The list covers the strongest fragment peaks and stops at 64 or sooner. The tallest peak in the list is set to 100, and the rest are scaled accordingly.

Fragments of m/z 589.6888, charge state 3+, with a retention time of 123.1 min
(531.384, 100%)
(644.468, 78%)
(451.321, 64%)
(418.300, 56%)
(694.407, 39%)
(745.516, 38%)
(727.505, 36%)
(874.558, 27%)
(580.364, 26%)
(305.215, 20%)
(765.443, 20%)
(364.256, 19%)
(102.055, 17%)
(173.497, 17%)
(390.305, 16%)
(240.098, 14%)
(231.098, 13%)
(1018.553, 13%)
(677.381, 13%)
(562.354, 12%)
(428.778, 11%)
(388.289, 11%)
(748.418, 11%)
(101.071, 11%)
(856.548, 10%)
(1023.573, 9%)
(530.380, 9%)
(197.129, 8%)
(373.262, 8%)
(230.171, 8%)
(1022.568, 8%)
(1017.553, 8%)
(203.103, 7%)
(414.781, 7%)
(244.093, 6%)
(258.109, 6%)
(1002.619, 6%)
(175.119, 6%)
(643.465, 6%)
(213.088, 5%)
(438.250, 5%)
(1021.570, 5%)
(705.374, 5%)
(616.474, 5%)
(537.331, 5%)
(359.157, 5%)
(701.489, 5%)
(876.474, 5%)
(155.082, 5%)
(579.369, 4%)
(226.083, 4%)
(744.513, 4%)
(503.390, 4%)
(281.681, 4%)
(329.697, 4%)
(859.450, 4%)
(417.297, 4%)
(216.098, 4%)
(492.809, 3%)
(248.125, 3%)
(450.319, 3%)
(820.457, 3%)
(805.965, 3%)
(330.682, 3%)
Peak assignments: 451.321 [y1] | 580.364 [y2] | 694.407 [y3] | 765.443 [y4] | 418.300 [b1] | 531.384 [b2] | 644.468 [b3] | 745.516 [b4] | 874.558 [b5] | 1002.619 [b6] | 562.354 [y2-H2O] | 281.681 [y2-H2O++] | 677.381 [y3-NH3] | 748.418 [y4-NH3] | 876.474 [y5-NH3] | 438.250 [y5-H2O++] | 727.505 [b4-H2O] | 856.548 [b5-H2O] | 390.305 [a1] | 503.390 [a2] | 616.474 [a3] | 203.103 [internal TE-CO] | 213.088 [internal TE-H2O] | 216.098 [internal NE-CO] | 226.083 [internal NE-H2O] | 231.098 [internal TE] | 240.098 [internal EQ-H2O] | 244.093 [internal NE] | 258.109 [internal EQ] | 359.157 [internal TEQ] | 101.071 [immonium Q] | 102.055 [immonium E] | 305.215 [cleaved tag]
Interpretation: (tmtpro)-IILTEQANEK(tmtpro) - confident
Formula: C66[13C]14H137N15[15N]4O24
Precursor mass error: +0.6 ppm
Backbone bonds with an ion: 9 of 9
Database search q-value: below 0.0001
Organism: Mus musculus

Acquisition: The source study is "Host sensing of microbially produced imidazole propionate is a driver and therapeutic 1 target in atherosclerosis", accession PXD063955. The sample was obtained from Mus musculus. For digestion, trypsin was used. Instrument: Orbitrap Fusion (fragmentation by HCD).